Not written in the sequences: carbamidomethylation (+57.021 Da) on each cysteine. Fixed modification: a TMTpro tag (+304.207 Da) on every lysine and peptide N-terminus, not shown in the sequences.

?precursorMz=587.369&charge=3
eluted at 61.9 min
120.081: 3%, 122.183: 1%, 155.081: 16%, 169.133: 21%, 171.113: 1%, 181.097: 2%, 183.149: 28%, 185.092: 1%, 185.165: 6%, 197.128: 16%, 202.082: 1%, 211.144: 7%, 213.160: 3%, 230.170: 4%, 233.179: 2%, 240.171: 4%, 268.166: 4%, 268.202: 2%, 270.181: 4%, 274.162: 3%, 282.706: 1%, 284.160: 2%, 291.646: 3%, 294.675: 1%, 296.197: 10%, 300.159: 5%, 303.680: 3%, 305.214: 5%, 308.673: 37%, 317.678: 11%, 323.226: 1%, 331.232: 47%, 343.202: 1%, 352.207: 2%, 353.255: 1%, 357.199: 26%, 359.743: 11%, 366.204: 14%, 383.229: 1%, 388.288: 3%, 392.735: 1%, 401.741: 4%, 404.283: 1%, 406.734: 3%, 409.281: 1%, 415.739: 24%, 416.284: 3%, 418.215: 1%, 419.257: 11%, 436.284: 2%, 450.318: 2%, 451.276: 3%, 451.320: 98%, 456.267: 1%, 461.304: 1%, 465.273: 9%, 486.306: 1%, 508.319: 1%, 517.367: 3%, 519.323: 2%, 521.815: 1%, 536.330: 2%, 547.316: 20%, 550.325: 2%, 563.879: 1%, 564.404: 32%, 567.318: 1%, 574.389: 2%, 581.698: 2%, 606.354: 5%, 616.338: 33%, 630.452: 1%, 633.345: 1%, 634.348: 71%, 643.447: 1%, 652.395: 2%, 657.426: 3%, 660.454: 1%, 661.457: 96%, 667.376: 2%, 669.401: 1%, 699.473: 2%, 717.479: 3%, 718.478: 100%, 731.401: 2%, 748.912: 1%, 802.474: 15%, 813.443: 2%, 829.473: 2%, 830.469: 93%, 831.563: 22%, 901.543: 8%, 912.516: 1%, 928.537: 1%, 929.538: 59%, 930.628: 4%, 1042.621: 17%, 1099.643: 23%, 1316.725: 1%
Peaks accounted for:
155.081,internal-GP
169.133,internal-PV-CO
171.113,internal-LG
183.149,internal-PI-CO
185.092,internal-SP
185.165,internal-VL-CO
197.128,internal-PV
211.144,internal-PI
213.160,internal-VL
268.166,internal-LGP
270.181,internal-VLG
282.706,y2++
284.160,internal-SPV
296.197,internal-PVV
305.214,cleaved tag
331.232,y3++
359.743,y4++
383.229,internal-SPVV
409.281,internal-PVVL
416.284,y5++
419.257,b1
451.320,y1
519.323,a2
547.316,b2
563.879,y8++
564.404,y2
581.698,prec-NH3+++
606.354,a3
616.338,b3-H2O
634.348,b3
643.447,y3-H2O
661.457,y3
718.478,y4
731.401,b4
802.474,a5
813.443,b5-NH3
830.469,b5
831.563,y5
901.543,a6
912.516,b6-NH3
929.538,b6
930.628,y6
1042.621,b7
1099.643,b8
Proposed peptide: NQSPVVLGPIK (0.99)
Mods: only the fixed ones; Theoretical neutral mass: 1759.0853 Da; Bonds covered: 10 of 10; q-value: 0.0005; Residues whose order the peaks leave open: none

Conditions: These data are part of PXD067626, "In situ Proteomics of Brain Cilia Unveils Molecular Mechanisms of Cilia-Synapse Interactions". Material from Mus musculus was analysed. Conditions of this sample: extract: streptavidin-enriched biotinylated proteins; fraction: fraction 10. Enzyme used for proteolysis: trypsin. Fragmentation technique: HCD.